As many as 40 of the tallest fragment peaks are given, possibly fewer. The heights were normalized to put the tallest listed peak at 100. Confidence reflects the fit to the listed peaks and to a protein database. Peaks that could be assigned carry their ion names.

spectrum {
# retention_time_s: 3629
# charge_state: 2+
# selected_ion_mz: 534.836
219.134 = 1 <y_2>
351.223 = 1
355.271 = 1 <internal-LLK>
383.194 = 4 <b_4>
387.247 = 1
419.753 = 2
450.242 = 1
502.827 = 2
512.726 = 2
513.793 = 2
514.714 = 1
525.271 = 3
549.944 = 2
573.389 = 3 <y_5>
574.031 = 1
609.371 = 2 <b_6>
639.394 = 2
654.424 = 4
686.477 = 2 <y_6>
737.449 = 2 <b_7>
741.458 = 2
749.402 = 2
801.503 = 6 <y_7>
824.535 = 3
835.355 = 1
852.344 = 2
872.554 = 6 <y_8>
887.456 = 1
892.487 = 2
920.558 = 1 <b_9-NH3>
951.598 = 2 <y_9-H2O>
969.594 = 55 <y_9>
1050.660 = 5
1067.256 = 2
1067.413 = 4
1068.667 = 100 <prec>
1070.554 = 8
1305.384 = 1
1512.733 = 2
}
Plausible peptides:
- VPADLLKLSL | 99%
Modified residues: none
Monoisotopic mass: 1067.6590 Da
Bonds covered: 8 of 9
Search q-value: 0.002
From protein: Aspartyl/asparaginyl beta-hydroxylase (ASPH, Q12797)
Order not fixed by the main ion series: S9-L10

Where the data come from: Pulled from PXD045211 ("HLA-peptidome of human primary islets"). Derived from Homo sapiens. Sample conditions: material: pancreatic islets; clinical group: non-diabetic donor; treatment: none (untreated); extract: HLA class I-bound peptides (W6/32 immunoprecipitation). The peptides were not produced by a protease digestion step. The instrument used was timsTOF SCP.